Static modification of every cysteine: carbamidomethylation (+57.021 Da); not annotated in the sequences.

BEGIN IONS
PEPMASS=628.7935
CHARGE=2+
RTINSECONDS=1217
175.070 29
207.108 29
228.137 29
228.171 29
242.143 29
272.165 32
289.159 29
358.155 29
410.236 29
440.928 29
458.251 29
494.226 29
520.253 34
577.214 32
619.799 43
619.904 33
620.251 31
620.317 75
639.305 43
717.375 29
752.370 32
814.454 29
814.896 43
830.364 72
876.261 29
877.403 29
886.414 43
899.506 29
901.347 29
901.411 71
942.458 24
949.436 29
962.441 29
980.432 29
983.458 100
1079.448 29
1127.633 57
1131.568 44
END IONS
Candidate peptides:
1. LNQAYCAFGGR, highly likely
Chemical formula: C54H81N17O16S
Calculated monoisotopic mass: 1255.5768 Da
Precursor mass error: -3.5 ppm
Share of listed intensity explained: 17%
Bond coverage: 4 of 10
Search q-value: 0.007
Ions assigned: 289.159 y3+ +GGR; 830.364 y7+; 901.411 y8+ +A; 228.137 b2+ +LN; 619.799 precursor-H2O++

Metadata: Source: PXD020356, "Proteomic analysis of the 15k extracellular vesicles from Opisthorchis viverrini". The sample was taken from Opisthorchis viverrini. Sample details: material: extracellular vesicles pelleting at 15,000 g (microvesicles); extract: EV cargo (luminal) proteins. The peptides come from proteins digested with trypsin. Recorded on TripleTOF 6600.